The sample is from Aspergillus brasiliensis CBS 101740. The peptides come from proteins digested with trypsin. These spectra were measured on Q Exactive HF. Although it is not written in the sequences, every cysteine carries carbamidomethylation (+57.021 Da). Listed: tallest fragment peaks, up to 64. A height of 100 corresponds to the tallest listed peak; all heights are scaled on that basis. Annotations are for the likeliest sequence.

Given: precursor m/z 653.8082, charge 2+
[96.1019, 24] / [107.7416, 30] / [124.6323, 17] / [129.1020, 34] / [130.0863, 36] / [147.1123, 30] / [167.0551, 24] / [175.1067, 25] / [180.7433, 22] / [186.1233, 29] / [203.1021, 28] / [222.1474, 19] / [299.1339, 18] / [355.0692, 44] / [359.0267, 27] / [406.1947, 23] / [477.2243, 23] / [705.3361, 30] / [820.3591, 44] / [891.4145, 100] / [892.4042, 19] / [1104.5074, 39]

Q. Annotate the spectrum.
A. 147.1123 y1, 406.1947 y4, 477.2243 y5, 705.3361 y7, 820.3591 y8, 891.4145 y9, 1104.5074 y11, 203.1021 b2, 129.1020 y1-H2O, 130.0863 y1-NH3, 299.1339 b3-H2O, 175.1067 a2

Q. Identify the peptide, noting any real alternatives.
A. TTNVADVEASGDK
How sure: secure

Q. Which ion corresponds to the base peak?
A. The peak at m/z 891.4145 is assigned to y9, which represents the last 9 residues (ADVEASGDK), charge 1+.

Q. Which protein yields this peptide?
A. Clathrin heavy chain (ASPBRDRAFT_75887, A0A1L9UI58), residues 1197 to 1209.